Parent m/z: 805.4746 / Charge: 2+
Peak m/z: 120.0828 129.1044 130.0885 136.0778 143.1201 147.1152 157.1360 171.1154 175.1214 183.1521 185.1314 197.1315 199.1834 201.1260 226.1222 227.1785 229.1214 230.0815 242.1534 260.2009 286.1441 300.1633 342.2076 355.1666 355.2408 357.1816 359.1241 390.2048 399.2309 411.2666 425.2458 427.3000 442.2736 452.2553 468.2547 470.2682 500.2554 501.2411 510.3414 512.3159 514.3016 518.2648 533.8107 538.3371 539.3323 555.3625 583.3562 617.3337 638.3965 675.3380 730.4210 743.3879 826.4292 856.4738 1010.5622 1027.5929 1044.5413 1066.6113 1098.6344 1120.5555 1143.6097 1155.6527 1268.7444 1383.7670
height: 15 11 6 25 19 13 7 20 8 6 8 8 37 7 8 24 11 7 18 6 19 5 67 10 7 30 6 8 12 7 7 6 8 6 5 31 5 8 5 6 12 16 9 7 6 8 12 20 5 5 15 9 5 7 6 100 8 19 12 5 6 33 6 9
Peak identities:
147.1152,y1+
390.2048,y3+
518.2648,y4+
617.3337,y5+
730.4210,y6+
1027.5929,y9+
514.3016,y9++
1098.6344,y10+
1155.6527,y11+
1268.7444,y12+
1383.7670,y13+
227.1785,b2+
342.2076,b3+
512.3159,b5+
583.3562,b6+
129.1044,y1-H2O+
130.0885,y1-NH3+
500.2554,y4-H2O+
501.2411,y4-NH3+
1010.5622,y9-NH3+
199.1834,a2+
555.3625,a6+
143.1201,int. LG-CO
171.1154,int. LG
201.1260,int. SI
226.1222,int. GAP
229.1214,int. LD
242.1534,int. LGA
286.1441,int. DLG
357.1816,int. DLGA
399.2309,int. LDLG
411.2666,int. PSII
638.3965,int. PSIIVQ
Proposed sequence: LLDLGAPSIIVQNEK [99%]
Modifications: none; Monoisotopic mass: 1608.9087 Da; Error: +16.1 ppm; Intensity explained: 68%; Cleavages seen: 10 of 14; Source protein: DNA-directed RNA polymerase subunit beta' (rpoC, P77839); Protein's organism: Brochothrix thermosphacta; Measured neutral mass: 1608.935 Da; Residues whose order the peaks leave open: P7-I9, N13-E14

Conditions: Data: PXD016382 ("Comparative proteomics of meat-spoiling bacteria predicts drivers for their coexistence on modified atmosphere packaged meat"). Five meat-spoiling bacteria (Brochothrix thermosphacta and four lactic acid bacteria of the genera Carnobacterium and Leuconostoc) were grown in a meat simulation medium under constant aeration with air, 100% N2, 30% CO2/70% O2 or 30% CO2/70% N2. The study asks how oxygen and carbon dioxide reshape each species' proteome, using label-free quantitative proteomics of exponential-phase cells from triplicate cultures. Sample details: material: bacterial cells; medium: meat simulation medium; time: exponential growth phase. Enzyme: trypsin. Mass spectrometer Q Exactive HF-X, fragmentation HCD.